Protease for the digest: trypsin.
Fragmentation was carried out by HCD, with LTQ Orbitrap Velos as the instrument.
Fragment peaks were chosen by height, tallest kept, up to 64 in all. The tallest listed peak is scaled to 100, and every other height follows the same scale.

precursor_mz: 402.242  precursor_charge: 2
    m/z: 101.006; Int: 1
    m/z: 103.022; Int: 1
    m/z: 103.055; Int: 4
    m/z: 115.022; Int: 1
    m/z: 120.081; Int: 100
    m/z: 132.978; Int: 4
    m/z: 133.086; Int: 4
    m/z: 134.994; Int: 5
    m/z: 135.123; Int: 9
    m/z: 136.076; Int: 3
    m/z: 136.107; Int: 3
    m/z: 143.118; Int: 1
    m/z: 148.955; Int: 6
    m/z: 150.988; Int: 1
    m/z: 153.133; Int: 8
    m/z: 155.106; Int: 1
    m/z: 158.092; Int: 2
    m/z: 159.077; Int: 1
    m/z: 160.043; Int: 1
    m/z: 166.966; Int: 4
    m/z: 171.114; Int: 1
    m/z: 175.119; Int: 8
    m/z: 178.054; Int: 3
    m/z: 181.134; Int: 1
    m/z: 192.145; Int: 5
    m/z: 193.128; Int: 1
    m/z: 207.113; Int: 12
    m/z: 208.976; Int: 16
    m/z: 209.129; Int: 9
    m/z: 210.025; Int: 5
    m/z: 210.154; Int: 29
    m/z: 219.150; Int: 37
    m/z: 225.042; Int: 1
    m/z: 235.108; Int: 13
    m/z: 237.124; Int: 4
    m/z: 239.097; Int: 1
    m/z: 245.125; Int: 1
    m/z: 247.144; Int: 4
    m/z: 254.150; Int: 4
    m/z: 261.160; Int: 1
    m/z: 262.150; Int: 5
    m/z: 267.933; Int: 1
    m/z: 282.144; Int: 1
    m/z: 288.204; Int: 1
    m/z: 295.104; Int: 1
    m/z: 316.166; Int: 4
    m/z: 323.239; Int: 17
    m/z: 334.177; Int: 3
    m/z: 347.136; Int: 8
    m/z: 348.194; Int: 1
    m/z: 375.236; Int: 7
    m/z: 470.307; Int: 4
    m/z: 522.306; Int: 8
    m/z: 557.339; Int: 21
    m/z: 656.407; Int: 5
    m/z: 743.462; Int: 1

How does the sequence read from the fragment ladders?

The neutral mass is 802.469 Da for the 2+ precursor at m/z 402.242.

The y series goes from the C-terminus, and its starting value is water plus a proton (19.018):
y1 153.133: +134.115 = K(+6.02)
y2 210.154: +57.021 = G
y3 323.239: +113.085 = L/I
y4 470.307: +147.068 = F
y5 557.339: +87.032 = S
y6 656.407: +99.068 = V
Between the last y ion and the whole peptide (MH+): 147.07 = F

b series, N-terminal end first, starting from the mass of a proton (1.007):
b2 247.144: +246.137 = a gap that could be F + V
b3 334.177: +87.033 = S

Sequence matched: FVSFLGK[Label:13C(6)] (theoretical mass 802.468 Da). Caveat: nothing in these steps tells L from I.

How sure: 99%
Fragment ions:
| m/z | ion |
|---|---|
| 120.081 | imm(F) |
| 135.123 | y1-H2O |
| 136.107 | y1-NH3 |
| 143.118 | LG-CO internal |
| 153.133 | y1 |
| 171.114 | LG internal |
| 192.145 | y2-H2O |
| 193.128 | y2-NH3 |
| 207.113 | SF-CO internal |
| 210.154 | y2 |
| 219.150 | a2 |
| 235.108 | SF internal |
| 247.144 | b2 |
| 261.160 | FL internal |
| 316.166 | b3-H2O |
| 323.239 | y3 |
| 334.177 | b3 |
| 348.194 | SFL internal |
| 470.307 | y4 |
| 557.339 | y5 |
| 656.407 | y6 |